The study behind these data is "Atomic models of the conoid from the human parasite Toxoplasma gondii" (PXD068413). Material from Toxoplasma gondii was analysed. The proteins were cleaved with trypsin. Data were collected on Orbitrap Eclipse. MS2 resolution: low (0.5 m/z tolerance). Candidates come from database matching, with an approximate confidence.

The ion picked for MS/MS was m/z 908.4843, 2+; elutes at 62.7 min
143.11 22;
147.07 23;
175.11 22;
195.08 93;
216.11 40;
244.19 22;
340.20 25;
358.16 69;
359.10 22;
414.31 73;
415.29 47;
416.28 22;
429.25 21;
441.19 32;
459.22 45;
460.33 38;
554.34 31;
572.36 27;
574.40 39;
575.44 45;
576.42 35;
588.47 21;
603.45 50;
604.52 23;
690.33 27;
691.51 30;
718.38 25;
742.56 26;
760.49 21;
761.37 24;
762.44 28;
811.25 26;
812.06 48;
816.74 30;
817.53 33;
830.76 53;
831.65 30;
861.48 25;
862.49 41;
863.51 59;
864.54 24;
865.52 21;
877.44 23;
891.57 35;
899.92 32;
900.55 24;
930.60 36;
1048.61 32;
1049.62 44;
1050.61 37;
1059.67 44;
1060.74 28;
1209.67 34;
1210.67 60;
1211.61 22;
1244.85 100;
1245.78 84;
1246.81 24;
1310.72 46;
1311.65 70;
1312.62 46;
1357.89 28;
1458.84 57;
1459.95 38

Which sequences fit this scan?
- GHYTIGKEIVDLSLDR 99%

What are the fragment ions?
  175.11 y1
  195.08 b2
  340.20 b3-H2O
  358.16 b3
  359.10 b3 13C
  441.19 b4-H2O
  459.22 b4
  554.34 b5-H2O
  572.36 b5
  603.45 y5
  604.52 y5 13C
  718.38 y6
  817.53 y7
  930.60 y8
  1059.67 y9
  1060.74 y9 13C
  1244.85 y11
  1245.78 y11 13C
  1357.89 y12
  1458.84 y13
  1459.95 y13 13C

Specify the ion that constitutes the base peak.
That's y11 at m/z 1244.85, in other words the last 11 residues (GKEIVDLSLDR), charge 1+.